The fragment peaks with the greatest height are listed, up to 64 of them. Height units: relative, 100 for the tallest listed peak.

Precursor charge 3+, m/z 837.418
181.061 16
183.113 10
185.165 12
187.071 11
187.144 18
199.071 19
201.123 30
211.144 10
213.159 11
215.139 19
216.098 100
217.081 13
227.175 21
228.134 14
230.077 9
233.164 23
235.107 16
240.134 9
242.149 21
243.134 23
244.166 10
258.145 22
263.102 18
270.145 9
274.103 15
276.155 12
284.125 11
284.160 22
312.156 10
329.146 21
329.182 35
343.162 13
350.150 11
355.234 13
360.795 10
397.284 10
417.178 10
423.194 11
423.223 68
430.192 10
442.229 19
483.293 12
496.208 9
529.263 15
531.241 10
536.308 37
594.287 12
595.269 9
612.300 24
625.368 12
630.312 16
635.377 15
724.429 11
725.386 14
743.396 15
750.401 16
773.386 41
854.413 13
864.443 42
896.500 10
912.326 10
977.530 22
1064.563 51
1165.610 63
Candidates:
1. SQLEATLESGESLTSLNDVIFEK: 99%
Modified residues: none
Chemical formula: C108H176N26O42
Calculated monoisotopic mass: 2509.2435 Da
Intensity explained: 69%
Protein match: NAD kinase (nadK, Q8KG83)
Protein positions: 118-140
Species: Chlorobaculum tepidum
Residues the ladder does not order: S1-Q2, E4-A5, E8-L13, E22-K23
Annotated peaks:
int. SL-H2O 183.113
int. VI-CO 185.165
int. GE 187.071
int. TL-CO 187.144
b2-NH3 199.071
int. SL 201.123
int. VI 213.159
int. TL 215.139
b2 216.098
int. ES 217.081
int. LN 228.134
int. ND 230.077
int. QL 242.149
int. LE 243.134
y2-H2O 258.145
int. ESG 274.103
y2 276.155
b3-NH3 312.156
int. NDV 329.146
b3 329.182
int. LND 343.162
y3 423.223
int. SLND 430.192
int. QLEA 442.229
b5 529.263
y4 536.308
b6-H2O 612.300
b6 630.312
y5 635.377
b7-H2O 725.386
b7 743.396
y6 750.401
y7 864.443
y8 977.530
y9 1064.563
y10 1165.610

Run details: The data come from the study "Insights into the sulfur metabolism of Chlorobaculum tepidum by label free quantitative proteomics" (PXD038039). The analysed material came from Chlorobaculum tepidum TLS. Recorded for this sample: material: whole cell lysate; time: 20 hours post incubation. Enzyme: trypsin. Fragmentation method: HCD.